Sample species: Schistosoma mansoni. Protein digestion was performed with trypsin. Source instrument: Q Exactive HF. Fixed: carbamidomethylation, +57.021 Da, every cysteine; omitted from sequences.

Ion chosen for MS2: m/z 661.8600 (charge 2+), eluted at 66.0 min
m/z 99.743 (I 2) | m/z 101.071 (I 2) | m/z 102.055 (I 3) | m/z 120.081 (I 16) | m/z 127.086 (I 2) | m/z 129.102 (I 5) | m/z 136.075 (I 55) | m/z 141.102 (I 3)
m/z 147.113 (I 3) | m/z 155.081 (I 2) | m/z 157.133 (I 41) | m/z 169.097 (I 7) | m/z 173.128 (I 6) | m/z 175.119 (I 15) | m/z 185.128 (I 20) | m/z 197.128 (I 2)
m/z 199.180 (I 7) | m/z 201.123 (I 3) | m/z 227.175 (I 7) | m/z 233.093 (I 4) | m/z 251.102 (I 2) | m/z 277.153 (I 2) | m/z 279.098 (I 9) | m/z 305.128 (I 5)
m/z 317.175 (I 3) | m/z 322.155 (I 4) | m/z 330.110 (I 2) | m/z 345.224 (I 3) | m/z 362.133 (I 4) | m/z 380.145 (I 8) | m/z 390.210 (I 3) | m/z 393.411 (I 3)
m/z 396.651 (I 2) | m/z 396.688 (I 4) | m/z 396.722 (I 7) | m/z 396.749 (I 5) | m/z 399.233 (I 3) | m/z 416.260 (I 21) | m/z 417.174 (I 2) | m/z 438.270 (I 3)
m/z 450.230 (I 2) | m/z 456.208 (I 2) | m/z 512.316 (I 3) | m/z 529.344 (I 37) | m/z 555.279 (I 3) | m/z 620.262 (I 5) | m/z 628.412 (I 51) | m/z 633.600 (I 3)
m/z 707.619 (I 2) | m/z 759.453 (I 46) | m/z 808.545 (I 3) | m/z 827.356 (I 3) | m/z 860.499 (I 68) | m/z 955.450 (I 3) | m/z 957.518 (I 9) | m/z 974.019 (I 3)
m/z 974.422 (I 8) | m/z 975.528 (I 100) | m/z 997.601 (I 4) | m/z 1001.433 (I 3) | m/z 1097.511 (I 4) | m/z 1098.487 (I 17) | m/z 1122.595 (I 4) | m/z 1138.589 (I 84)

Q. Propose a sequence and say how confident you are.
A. ALYDTMVIAGLR
Conf.: 0.99

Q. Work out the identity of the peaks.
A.
y1 175.119
y3 345.224
y4 416.260
y5 529.344
y6 628.412
y7 759.453
y8 860.499
y9 975.528
y10 1138.589
b2 185.128
y4-NH3 399.233
y5-NH3 512.316
y9-H2O 957.518
a2 157.133
TM internal 233.093
YD-CO internal 251.102
LY internal 277.153
YD internal 279.098
YDT-H2O internal 362.133
YDT internal 380.145
immonium Y 136.075

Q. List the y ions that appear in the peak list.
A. y1, y3, y4, y5, y6, y7, y8, y9 and y10.